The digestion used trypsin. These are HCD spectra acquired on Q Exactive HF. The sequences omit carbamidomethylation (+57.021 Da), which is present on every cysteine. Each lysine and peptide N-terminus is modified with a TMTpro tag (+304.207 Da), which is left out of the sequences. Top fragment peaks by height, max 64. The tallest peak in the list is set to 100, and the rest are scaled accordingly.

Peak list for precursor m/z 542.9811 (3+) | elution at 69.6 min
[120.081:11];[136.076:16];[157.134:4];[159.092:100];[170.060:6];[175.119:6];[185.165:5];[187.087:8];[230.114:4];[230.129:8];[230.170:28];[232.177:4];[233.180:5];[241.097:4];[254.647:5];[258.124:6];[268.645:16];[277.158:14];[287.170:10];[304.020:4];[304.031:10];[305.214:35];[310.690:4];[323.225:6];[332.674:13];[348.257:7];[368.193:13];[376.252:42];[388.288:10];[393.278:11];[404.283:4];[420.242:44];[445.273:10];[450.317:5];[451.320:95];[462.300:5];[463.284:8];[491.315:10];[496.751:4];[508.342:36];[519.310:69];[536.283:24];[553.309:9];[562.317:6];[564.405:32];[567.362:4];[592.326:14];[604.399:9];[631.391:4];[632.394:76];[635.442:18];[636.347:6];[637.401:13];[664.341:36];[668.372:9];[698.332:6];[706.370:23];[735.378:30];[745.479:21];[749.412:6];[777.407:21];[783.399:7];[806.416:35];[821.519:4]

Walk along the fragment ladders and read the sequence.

The 3+ precursor ion, m/z 542.9811, has neutral mass 1625.921 Da.

y series from the C-terminal end, starting value H2O + H+ (19.018):
y1 451.320: +432.302 = K(+304.21)
y2 564.405: +113.085 = L/I
y3 635.442: +71.037 = A
y4 821.519: +186.077 = W
MH+ minus the last y ion: 805.41 = residues left unassigned

Start at 1.007 (a proton) and follow the b series from the N-terminus:
b1 376.252: +375.245 = A with the terminal +304.21
b2 536.283: +160.031 = C(+57.02)
b3 664.341: +128.058 = Q
b4 735.378: +71.037 = A
b5 806.416: +71.038 = A

Spectrum assigned to ACQAAWALK (calc. 1625.921 Da). Note that the steps do not separate L from I.

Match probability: 99%
Explained peaks: {"W immonium": 159.09, "cleaved tag": 305.21, "a1": 348.26, "b1": 376.25, "y1": 451.32, "b2": 536.28, "y2": 564.41, "y3": 635.44, "a3": 636.35, "b3": 664.34, "b4": 735.38, "b5": 806.42, "y4": 821.52}